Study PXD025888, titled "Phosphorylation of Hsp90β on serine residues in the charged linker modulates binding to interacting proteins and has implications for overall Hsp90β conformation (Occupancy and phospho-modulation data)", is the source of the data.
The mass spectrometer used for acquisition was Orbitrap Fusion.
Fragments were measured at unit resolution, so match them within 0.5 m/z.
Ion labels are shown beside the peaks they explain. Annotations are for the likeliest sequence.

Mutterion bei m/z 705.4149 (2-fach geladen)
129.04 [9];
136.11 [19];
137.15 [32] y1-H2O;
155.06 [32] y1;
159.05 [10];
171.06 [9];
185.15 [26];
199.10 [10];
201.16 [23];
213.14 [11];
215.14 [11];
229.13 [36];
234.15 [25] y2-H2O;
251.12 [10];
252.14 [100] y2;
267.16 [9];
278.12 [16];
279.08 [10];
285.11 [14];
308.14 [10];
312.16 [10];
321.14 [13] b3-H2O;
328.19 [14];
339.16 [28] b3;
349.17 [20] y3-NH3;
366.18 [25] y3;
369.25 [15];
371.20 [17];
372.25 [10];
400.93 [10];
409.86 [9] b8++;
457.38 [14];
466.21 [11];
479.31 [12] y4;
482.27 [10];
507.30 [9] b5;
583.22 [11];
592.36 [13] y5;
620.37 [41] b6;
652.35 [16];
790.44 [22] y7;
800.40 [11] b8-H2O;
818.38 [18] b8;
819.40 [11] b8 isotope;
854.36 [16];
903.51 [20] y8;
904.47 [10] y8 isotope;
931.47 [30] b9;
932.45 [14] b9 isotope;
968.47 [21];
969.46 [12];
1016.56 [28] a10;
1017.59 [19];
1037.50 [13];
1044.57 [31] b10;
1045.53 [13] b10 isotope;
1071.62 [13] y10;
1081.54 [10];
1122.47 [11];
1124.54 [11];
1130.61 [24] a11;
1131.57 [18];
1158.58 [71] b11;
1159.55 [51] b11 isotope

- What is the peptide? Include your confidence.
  {"GR[Label:13C(6)15N(4)]DPALPTLLNPK[Label:13C(6)15N(2)]": 0.99}

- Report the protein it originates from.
  Mannosyl-oligosaccharide glucosidase (MOGS, Q13724), residues 564 to 576.

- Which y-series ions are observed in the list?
  y1, y2, y3, y4, y5, y7, y8 and y10.

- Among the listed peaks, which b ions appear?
  b3, b5, b6, b8, b9, b10 and b11.

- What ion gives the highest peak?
  m/z 252.14 is due to y2, that is, the last 2 residues (PK), charge 1+.